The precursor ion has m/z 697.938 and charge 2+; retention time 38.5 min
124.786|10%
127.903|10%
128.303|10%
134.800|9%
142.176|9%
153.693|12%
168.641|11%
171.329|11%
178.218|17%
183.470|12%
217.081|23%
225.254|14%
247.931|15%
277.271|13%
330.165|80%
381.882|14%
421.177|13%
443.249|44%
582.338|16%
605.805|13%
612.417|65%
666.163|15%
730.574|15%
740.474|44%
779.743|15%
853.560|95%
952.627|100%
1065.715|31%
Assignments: 217.081 = b2, 330.165 = b3, 443.249 = b4, 612.417 = y5, 740.474 = y6, 853.560 = y7, 952.627 = y8, 1065.715 = y9
Peptide call: TDLIVIQPLVRK 99%
Modified residues: none; Formula: C64H115N17O17; Share of listed intensity explained: 65%; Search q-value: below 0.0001; From protein: Uncharacterized protein (Fjoh_3442, A5FEB7); Organism: Flavobacterium johnsoniae; Observed mass: 1393.861 Da; Stretches of unproven order: T1-D2, P8-K12

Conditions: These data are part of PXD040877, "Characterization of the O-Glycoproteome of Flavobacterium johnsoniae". Sample: Flavobacterium johnsoniae UW101. The sample: strain: UW101; extract: SDS-PAGE gel bands, trypsin digest. Proteolysis: trypsin. Acquisition instrument: Orbitrap Fusion Lumos.